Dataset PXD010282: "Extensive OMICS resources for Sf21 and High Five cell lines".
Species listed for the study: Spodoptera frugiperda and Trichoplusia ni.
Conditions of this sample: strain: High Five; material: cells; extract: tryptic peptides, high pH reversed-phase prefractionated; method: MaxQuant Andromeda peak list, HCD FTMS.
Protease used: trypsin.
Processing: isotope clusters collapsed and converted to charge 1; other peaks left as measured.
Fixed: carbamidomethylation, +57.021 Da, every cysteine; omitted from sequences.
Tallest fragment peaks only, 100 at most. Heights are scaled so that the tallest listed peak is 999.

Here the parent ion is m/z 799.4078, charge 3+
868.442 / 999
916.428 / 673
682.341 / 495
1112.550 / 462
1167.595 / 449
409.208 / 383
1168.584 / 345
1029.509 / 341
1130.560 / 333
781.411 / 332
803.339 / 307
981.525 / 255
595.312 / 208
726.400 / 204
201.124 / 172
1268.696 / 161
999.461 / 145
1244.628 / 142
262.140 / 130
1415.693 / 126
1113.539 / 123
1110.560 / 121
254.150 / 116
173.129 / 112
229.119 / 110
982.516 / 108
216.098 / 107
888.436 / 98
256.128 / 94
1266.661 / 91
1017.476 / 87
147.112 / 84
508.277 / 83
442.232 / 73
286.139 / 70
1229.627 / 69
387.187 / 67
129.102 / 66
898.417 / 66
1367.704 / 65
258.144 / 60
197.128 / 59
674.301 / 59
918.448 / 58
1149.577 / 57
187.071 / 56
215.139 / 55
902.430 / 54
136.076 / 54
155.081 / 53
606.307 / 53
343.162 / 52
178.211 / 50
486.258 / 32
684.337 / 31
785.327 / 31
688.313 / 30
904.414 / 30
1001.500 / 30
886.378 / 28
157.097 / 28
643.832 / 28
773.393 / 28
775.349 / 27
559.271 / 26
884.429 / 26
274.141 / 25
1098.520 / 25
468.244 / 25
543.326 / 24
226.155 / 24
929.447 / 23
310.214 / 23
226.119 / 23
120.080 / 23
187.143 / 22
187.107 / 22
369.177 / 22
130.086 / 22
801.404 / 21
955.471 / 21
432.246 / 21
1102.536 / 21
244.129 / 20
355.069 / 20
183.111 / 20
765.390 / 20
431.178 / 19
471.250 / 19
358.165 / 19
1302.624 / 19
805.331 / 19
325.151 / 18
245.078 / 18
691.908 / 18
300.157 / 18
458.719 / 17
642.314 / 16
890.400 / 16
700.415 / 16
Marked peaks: 147.112 [y1+] | 262.140 [y2+] | 409.208 [y3+] | 508.277 [y4+] | 595.312 [y5+] | 682.341 [y6+] | 781.411 [y7+] | 868.442 [y8+] | 981.525 [y9+] | 1110.560 [y10+] | 1167.595 [y11+] | 1266.661 [y12+] | 1367.704 [y13+] | 229.119 [b2+] | 431.178 [b4+] | 559.271 [b5+] | 674.301 [b6+] | 803.339 [b7+] | 916.428 [b8+] | 458.719 [b8++] | 1029.509 [b9+] | 1130.560 [b10+] | 1229.627 [b11+] | 643.832 [b12++] | 1415.693 [b13+] | 129.102 [y1-H2O+] | 130.086 [y1-NH3+] | 244.129 [y2-H2O+] | 1149.577 [y11-H2O+] | 785.327 [b7-H2O+] | 898.417 [b8-H2O+] | 1112.550 [b10-H2O+] | 1113.539 [b10-NH3+] | 606.307 [b11-H2O++] | 201.124 [a2+] | 775.349 [a7+] | 888.436 [a8+] | 157.097 [VG internal] | 187.071 [GE internal] | 187.107 [SV internal] | 187.143 [LT-CO internal] | 197.128 [LT-H2O internal] | 215.139 [LT internal] | 245.078 [DE internal] | 256.128 [SVS-H2O internal] | 258.144 [TVG internal] | 274.141 [SVS internal] | 286.139 [VGE internal] | 300.157 [GEI internal] | 387.187 [TVGE internal] | 486.258 [KDEI internal] | 120.080 [imm. F]
Putative peptide: LDSDKDEILTVGEISVSSVFDK
Certainty: high, 99%
Modified residues: none | Elemental formula: C104H170N24O40 | Error: +0.4 ppm | Share of listed intensity explained: 75% | Backbone bonds with an ion: 19 of 21 | From protein: Glucosidase 2 subunit beta (LOC113496754, A0A7E5VUD8) | Order taken from the database: L1-D2, S3-D4